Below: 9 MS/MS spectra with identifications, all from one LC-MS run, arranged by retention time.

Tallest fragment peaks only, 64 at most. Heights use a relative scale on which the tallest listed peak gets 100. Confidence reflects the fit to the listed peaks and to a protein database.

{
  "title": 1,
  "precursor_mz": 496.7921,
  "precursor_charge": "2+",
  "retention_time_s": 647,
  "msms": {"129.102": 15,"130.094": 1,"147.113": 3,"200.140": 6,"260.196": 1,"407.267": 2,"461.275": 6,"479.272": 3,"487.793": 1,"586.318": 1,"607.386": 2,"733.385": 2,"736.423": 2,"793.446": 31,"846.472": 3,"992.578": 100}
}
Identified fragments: 147.11 (y1 +K) | 260.20 (y2 +L) | 407.27 (y3 +F) | 607.39 (y5 +TV) | 736.42 (y6 +E) | 793.45 (y7 +G) | 461.28 (y8^2+ +K) | 200.14 (b2 +AK) | 586.32 (b6) | 733.39 (b7 +F) | 846.47 (b8 +L) | 129.10 (y1-18) | 487.79 (parent-18^2+) | 992.58 (parent)
Possible peptides:
  AKGETVFLK (prob. 0.99)
Molecular formula: C46H77N11O13
Monoisotopic mass: 991.5702 Da
Backbone bonds with an ion: 7 of 8
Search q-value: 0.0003

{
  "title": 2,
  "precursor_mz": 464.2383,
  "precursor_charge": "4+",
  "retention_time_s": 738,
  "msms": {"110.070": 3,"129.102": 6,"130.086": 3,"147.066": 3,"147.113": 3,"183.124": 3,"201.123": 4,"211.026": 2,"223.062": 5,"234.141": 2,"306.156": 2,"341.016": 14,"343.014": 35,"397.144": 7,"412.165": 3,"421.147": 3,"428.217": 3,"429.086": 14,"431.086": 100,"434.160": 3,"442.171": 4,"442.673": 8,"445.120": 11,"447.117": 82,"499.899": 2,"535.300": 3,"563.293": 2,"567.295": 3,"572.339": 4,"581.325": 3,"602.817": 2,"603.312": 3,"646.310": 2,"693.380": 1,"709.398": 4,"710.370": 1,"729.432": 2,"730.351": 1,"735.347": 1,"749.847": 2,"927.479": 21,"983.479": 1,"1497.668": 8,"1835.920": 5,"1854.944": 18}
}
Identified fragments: 147.11 (y1 +K) | 572.34 (y6) | 709.40 (y7 +H) | 567.30 (y10^2+ +NFY) | 602.82 (y11^2+ +A) | 563.29 (b4) | 1497.67 (b13) | 499.90 (b13^3+) | 129.10 (y1-18) | 130.09 (y1-17) | 428.22 (y8-17^2+) | 535.30 (a4) | 110.07 (H immonium)
Possible peptides:
  RKDYSANFYHSAGPLK (prob. 0.90)
Molecular formula: C84H124N24O24
Monoisotopic mass: 1852.9220 Da
Backbone bonds with an ion: 7 of 15
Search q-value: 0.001

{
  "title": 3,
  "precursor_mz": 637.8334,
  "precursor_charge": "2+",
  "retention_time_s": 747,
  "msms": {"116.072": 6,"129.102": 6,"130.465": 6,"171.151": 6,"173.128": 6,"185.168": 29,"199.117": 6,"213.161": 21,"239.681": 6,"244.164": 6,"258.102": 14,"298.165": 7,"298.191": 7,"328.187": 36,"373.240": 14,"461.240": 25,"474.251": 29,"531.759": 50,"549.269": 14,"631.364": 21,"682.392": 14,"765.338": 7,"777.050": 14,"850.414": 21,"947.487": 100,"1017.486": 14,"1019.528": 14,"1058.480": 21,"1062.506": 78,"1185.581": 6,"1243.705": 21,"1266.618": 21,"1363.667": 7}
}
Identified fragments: 549.27 (y5) | 850.41 (y8 +TTV) | 947.49 (y9 +P) | 474.25 (y9^2+) | 1062.51 (y10 +D) | 531.76 (y10^2+) | 213.16 (b2 +VL) | 328.19 (b3 +D) | 185.17 (a2)
Possible peptides:
  VLDPTTVSASER (prob. 0.90)
Molecular formula: C53H91N15O21
Monoisotopic mass: 1273.6514 Da
Backbone bonds with an ion: 4 of 11
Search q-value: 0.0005

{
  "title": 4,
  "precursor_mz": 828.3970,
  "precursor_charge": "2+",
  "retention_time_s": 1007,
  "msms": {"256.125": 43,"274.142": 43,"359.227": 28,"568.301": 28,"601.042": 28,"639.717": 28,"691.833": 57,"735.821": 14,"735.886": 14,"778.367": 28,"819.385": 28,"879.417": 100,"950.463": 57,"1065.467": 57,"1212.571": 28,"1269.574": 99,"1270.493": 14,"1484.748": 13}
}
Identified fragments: 879.42 (y9) | 950.46 (y10 +A) | 1065.47 (y11 +D) | 1212.57 (y12 +F) | 1269.57 (y13 +G) | 691.83 (y14^2+ +I) | 274.14 (b3 +TAT) | 256.13 (b3-18) | 819.39 (parent-18^2+)
Possible peptides:
  TATIGFDAGGTSTDVSR (prob. 0.90)
Molecular formula: C68H110N20O28
Monoisotopic mass: 1654.7798 Da
Backbone bonds with an ion: 6 of 16
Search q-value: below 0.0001

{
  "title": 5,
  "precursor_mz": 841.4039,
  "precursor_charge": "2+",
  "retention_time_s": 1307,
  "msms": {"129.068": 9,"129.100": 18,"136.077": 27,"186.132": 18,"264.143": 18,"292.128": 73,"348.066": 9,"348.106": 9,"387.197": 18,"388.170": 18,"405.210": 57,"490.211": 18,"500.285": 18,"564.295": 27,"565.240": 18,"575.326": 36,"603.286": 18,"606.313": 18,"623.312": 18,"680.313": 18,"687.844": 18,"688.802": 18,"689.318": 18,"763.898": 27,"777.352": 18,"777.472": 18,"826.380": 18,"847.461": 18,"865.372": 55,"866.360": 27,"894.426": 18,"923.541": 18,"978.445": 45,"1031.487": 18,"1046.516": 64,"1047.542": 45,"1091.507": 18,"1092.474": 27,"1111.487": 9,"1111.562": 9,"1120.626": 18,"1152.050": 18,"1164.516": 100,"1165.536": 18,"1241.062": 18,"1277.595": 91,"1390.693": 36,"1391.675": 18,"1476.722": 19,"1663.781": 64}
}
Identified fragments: 865.37 (y8) | 978.45 (y9 +L) | 1164.52 (y11 +GE) | 1277.60 (y12 +L) | 1390.69 (y13 +I) | 292.13 (b2 +QY) | 405.21 (b3 +I) | 575.33 (b5 +LG) | 387.20 (b3-18) | 500.29 (b4-18) | 136.08 (Y immonium)
Possible peptides:
  QYILGELGNESDTSR (prob. 0.90)
Molecular formula: C70H112N20O28
Monoisotopic mass: 1680.7955 Da
Backbone bonds with an ion: 6 of 14
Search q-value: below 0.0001

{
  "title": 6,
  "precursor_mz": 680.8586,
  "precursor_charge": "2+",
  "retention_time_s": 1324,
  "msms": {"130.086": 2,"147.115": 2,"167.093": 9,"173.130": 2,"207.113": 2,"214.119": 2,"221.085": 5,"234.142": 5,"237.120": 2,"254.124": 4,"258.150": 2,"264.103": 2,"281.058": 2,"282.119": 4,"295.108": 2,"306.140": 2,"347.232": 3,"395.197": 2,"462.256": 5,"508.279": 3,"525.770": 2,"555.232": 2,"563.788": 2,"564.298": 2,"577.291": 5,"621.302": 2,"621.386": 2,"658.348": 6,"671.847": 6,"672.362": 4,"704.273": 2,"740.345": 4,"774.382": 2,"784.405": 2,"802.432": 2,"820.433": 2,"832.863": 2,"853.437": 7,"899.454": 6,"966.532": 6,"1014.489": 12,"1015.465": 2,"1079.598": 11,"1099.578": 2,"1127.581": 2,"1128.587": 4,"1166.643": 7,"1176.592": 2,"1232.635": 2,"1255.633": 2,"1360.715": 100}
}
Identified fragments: 147.12 (y1 +K) | 234.14 (y2 +S) | 347.23 (y3 +I) | 1014.49 (b9) | 1127.58 (b10 +I) | 564.30 (b10^2+) | 130.09 (y1-17) | 672.36 (y6-18) | 671.85 (parent-18^2+) | 1360.72 (parent)
Possible peptides:
  YGILHSDEVISK (prob. 0.90)
Molecular formula: C61H97N15O20
Monoisotopic mass: 1359.7034 Da
Backbone bonds with an ion: 3 of 11
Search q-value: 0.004

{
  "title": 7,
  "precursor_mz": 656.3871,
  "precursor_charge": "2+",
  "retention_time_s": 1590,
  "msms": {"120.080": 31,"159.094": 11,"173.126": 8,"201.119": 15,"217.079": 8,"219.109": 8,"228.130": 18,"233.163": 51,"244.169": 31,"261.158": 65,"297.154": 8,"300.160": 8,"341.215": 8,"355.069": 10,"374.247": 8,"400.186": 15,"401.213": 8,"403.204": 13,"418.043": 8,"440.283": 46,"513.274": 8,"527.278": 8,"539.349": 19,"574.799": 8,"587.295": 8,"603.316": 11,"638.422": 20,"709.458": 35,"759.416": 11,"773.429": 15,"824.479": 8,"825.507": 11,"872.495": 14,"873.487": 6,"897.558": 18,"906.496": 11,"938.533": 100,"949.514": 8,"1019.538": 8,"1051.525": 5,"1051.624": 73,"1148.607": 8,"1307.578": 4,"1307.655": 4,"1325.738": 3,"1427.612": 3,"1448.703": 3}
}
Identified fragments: 244.17 (y2 +PK) | 440.28 (y4 +PV) | 539.35 (y5 +V) | 638.42 (y6 +V) | 709.46 (y7 +A) | 824.48 (y8 +D) | 938.53 (y9 +N) | 1051.62 (y10 +I) | 261.16 (b2 +FI) | 374.25 (b3 +I) | 603.32 (b5 +ND) | 773.43 (b7 +AV) | 872.50 (b8 +V) | 233.16 (a2) | 400.19 (internal-NDAV) | 120.08 (F immonium)
Possible peptides:
  FIINDAVVPVPK (prob. 0.99)
Molecular formula: C63H102N14O16
Monoisotopic mass: 1310.7598 Da
Backbone bonds with an ion: 8 of 11
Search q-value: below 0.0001

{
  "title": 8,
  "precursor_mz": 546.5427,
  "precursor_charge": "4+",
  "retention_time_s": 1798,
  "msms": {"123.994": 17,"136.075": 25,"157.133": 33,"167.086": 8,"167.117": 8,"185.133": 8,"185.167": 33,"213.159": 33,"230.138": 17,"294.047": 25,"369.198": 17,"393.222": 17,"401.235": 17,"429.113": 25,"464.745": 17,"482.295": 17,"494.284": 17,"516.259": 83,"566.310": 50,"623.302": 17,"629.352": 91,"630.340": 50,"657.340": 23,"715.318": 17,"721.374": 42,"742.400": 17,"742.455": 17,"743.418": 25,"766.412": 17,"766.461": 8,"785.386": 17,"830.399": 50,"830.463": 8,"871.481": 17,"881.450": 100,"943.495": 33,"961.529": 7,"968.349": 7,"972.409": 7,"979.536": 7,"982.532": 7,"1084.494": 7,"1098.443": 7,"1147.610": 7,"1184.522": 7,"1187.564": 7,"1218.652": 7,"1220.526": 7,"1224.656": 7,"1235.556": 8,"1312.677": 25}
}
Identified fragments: 830.40 (y7) | 943.50 (y8 +L) | 1312.68 (y12) | 721.37 (y13^2+ +E) | 401.24 (b3 +RLM) | 516.26 (b4 +D) | 629.35 (b5 +L) | 871.48 (b7 +IE)
Possible peptides:
  RLMDLIEAANILPKGDEER (prob. 0.90)
Molecular formula: C93H159N27O31S
Monoisotopic mass: 2182.1416 Da
Backbone bonds with an ion: 7 of 18
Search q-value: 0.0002

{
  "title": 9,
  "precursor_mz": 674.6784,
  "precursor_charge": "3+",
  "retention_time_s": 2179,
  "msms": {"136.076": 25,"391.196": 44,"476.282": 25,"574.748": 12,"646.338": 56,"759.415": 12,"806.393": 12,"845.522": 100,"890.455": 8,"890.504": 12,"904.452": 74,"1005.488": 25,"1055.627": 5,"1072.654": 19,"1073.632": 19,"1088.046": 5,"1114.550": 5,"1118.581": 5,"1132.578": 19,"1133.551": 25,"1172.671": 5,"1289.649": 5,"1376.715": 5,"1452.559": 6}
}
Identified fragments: 646.34 (y5) | 759.42 (y6 +I) | 890.46 (y7 +M) | 1005.49 (y8 +D) | 1118.58 (y9 +L) | 904.45 (b7) | 1132.58 (b9 +LD) | 1114.55 (b9-18) | 136.08 (Y immonium)
Possible peptides:
  RLNEEYVLDMIEEQLK (prob. 0.90)
Molecular formula: C88H144N22O30S
Monoisotopic mass: 2021.0139 Da
Backbone bonds with an ion: 5 of 15
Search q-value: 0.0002

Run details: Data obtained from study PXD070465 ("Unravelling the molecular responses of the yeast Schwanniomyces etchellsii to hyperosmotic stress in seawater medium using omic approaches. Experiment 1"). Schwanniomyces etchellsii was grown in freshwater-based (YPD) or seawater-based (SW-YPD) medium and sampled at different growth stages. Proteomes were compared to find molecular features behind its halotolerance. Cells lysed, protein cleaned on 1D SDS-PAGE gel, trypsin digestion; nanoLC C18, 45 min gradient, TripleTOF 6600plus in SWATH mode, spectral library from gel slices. The sample: organism: Schwanniomyces etchellsii; strain: CECT 11406; material: yeast cells. Protein digestion was performed with trypsin. The data come from TripleTOF 6600+.